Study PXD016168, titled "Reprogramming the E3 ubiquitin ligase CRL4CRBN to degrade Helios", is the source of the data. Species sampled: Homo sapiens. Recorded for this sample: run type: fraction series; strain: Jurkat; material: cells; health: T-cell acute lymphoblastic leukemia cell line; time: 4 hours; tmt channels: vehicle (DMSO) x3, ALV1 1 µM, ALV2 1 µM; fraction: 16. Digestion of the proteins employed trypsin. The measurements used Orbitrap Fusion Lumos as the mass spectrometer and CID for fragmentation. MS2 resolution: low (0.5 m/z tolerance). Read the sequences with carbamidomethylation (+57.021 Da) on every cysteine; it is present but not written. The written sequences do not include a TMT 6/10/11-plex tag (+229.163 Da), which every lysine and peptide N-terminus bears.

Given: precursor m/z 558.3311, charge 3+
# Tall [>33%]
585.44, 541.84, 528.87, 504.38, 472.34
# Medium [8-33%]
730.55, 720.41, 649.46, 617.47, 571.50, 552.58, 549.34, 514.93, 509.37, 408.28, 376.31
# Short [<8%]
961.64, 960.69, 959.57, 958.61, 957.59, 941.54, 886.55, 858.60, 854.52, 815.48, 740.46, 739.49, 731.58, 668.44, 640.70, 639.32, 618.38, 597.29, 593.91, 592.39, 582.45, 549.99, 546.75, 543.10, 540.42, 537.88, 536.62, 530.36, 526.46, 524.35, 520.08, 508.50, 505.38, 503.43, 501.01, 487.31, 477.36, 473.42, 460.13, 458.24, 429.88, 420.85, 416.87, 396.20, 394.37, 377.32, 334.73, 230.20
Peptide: TEHAFQLIQK
Probability: 99%
Modified residues: only the fixed ones
Formula: C71[13C]8H127N17[15N]2O20
Theoretical neutral mass: 1671.9714 Da
From protein: Erythroid differentiation-related factor 1 (EDRF1, Q3B7T1)
Protein positions: 1114-1123
Measured neutral mass: 1671.971 Da
Order taken from the database: T1-H3
Peak identities: y1 376.31 | y1 iso1 377.32 | b5++ 408.28 | y5++ 429.88 | b6++ 472.34 | y2-NH3 487.31 | y6++ 503.43 | y2 504.38 | y2 iso1 505.38 | b7++ 528.87 | precursor-H2O+++ 552.58 | b8++ 585.44 | b3 597.29 | y3 617.47 | y3 iso1 618.38 | b9++ 649.46 | b4 668.44 | y4 730.55 | y4 iso1 731.58 | b5 815.48 | y5 858.60